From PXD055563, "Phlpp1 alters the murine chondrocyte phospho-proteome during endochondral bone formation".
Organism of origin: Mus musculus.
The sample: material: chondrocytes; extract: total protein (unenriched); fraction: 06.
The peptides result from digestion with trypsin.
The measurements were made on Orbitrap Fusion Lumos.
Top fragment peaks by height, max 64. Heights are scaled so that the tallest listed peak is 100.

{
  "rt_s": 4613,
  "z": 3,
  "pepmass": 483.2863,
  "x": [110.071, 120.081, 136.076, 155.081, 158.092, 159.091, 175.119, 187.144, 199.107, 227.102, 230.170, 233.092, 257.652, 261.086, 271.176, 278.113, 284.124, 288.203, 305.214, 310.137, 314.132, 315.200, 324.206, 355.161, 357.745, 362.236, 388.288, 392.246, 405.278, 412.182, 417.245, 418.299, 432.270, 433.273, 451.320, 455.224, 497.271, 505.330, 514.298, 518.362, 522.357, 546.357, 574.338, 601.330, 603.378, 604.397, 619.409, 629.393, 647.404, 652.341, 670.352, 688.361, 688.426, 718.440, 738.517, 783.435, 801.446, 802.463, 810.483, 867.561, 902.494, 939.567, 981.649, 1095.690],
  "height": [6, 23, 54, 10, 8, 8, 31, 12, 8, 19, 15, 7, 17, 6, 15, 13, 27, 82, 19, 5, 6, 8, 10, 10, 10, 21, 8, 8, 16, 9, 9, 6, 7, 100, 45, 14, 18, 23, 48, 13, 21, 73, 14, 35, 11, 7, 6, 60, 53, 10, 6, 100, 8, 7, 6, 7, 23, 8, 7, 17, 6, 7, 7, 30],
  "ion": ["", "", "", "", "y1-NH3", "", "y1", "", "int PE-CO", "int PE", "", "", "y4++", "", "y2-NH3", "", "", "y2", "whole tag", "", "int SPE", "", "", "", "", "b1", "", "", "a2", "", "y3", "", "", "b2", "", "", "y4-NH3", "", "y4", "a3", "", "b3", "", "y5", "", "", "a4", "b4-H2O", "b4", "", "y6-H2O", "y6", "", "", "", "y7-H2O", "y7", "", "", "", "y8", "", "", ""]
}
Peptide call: [TMTpro]-GALTLSSPEIR
Estimated probability: 99%
Competing matches: none in contention
Modified residues: a TMTpro tag on the N-terminus | Formula: C57[13C]7H111N15[15N]2O20 | Calculated monoisotopic mass: 1446.8367 Da | Mass error: +0.3 ppm | Intensity explained: 61% | Source protein: Exosome complex exonuclease RRP44 (Dis3, Q9CSH3) | Position in protein: 628-638 | Neutral mass: 1446.837 Da